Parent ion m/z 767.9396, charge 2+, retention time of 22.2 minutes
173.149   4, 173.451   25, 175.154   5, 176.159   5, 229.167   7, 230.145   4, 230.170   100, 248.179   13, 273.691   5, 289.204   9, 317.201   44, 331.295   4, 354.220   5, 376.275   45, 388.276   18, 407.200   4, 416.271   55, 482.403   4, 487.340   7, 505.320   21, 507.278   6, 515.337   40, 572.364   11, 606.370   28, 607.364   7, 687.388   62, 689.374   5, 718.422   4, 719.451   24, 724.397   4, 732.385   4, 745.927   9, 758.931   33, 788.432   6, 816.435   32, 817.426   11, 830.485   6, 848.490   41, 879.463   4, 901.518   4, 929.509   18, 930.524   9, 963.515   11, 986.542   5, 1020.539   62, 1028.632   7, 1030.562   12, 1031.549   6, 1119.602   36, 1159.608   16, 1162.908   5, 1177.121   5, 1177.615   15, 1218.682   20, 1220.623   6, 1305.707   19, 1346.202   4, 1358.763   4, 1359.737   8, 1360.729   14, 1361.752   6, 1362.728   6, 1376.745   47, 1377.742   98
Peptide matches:
1. [TMT6plex]-SVVGDELTEK[TMT6plex] - 99%
Elemental formula: C61[13C]8H117N13[15N]2O23; Calculated monoisotopic mass: 1533.8656 Da; Error: -0.6 ppm; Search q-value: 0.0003
Ions assigned: 376.275 -> y1 +K[TMT6plex] | 505.320 -> y2 +E | 606.370 -> y3 +T | 719.451 -> y4 +L | 848.490 -> y5 +E | 963.515 -> y6 +D | 1020.539 -> y7 +G | 1119.602 -> y8 +V | 1218.682 -> y9 +V | 317.201 -> b1 +[TMT6plex]-S | 416.271 -> b2 +V | 515.337 -> b3 +V | 572.364 -> b4 +G | 687.388 -> b5 +D | 816.435 -> b6 +E | 929.509 -> b7 +L | 1030.562 -> b8 +T | 1159.608 -> b9 +E | 830.485 -> y5-H2O | 289.204 -> a1 | 388.276 -> a2 | 487.340 -> a3 | 788.432 -> a6 | 901.518 -> a7 | 758.931 -> precursor-H2O^2 | 230.170 -> whole tag

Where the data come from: Source species: Arabidopsis thaliana. Conditions of this sample: material: seedling. Enzyme used for proteolysis: trypsin. Peptides were fragmented with HCD and the spectra were recorded on Q Exactive.